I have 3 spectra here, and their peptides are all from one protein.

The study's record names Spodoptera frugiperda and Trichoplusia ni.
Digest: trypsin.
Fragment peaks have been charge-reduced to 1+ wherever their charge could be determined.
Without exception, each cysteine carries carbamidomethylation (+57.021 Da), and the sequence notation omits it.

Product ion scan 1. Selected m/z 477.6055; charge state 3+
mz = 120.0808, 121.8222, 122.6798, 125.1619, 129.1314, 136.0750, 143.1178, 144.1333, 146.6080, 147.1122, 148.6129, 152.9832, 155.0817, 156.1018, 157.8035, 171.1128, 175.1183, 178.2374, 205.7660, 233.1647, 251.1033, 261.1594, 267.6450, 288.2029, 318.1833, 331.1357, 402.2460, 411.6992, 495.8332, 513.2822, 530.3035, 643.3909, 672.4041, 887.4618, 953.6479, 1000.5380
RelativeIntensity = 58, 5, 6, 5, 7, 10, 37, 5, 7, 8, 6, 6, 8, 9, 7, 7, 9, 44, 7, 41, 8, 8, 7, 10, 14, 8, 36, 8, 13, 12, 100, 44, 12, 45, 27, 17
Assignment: GLFIIDELQNLR (99%)
Fragment ions: 120.0808 = imm F, 143.1178 = a2, 171.1128 = b2, 175.1183 = y1, 233.1647 = int. LF-CO, 261.1594 = int. LF, 288.2029 = y2, 318.1833 = b3, 402.2460 = y3, 513.2822 = y4-NH3, 530.3035 = y4, 643.3909 = y5, 887.4618 = y7, 1000.5380 = y8

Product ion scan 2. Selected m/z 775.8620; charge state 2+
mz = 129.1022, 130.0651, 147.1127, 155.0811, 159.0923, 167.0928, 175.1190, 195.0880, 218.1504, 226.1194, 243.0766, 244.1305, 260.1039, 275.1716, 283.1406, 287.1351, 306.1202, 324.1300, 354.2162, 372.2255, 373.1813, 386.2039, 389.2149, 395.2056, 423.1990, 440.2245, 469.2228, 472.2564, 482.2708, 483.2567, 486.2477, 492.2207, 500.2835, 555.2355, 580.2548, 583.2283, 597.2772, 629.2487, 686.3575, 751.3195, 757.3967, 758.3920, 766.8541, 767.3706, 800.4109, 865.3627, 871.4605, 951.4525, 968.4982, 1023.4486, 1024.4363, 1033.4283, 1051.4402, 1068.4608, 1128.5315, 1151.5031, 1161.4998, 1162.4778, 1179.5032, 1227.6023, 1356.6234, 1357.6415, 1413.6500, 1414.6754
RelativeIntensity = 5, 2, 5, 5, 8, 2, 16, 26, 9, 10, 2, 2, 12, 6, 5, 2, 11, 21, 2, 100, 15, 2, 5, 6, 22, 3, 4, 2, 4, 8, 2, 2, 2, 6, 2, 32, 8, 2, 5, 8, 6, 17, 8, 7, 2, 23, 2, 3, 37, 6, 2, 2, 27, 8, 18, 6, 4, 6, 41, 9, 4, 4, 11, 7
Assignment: HGEVCPANWQPGAK (99%)
Fragment ions: 129.1022 = y1-H2O, 147.1127 = y1, 155.0811 = int. PG, 159.0923 = imm W, 167.0928 = a2, 195.0880 = b2, 218.1504 = y2, 226.1194 = int. QP, 275.1716 = y3, 283.1406 = int. PAN, 306.1202 = b3-H2O, 324.1300 = b3, 354.2162 = y4-H2O, 372.2255 = y4, 395.2056 = a4, 423.1990 = b4, 469.2228 = int. PANW, 483.2567 = y5-NH3, 500.2835 = y5, 555.2355 = a5, 583.2283 = b5, 597.2772 = int. PANWQ, 686.3575 = y6, 751.3195 = b7, 766.8541 = precursor-H2O^2, 800.4109 = y7, 865.3627 = b8, 968.4982 = y9, 1023.4486 = a9, 1033.4283 = b9-H2O, 1051.4402 = b9, 1128.5315 = y10, 1151.5031 = a10, 1161.4998 = b10-H2O, 1162.4778 = b10-NH3, 1179.5032 = b10, 1227.6023 = y11, 1356.6234 = y12, 1413.6500 = y13

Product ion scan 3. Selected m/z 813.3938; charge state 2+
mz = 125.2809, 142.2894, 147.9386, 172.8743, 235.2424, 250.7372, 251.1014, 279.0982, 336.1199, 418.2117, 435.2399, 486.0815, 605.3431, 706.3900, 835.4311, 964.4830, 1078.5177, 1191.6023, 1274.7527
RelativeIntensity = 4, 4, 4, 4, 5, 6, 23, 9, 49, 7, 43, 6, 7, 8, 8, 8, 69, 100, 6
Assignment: DYGVLNEETGIPYR (99%)
Fragment ions: 251.1014 = a2, 279.0982 = b2, 336.1199 = b3, 435.2399 = y3, 605.3431 = y5, 706.3900 = y6, 835.4311 = y7, 964.4830 = y8, 1078.5177 = y9, 1191.6023 = y10

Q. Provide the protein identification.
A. thioredoxin-dependent peroxiredoxin (LOC113493007, A0A7E5VE60, Trichoplusia ni).

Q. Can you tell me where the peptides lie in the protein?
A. DYGVLNEETGIPYR (181-194), GLFIIDELQNLR (195-206), HGEVCPANWQPGAK (235-248).

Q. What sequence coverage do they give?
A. The protein has 265 residues and they cover 40 of them (15%).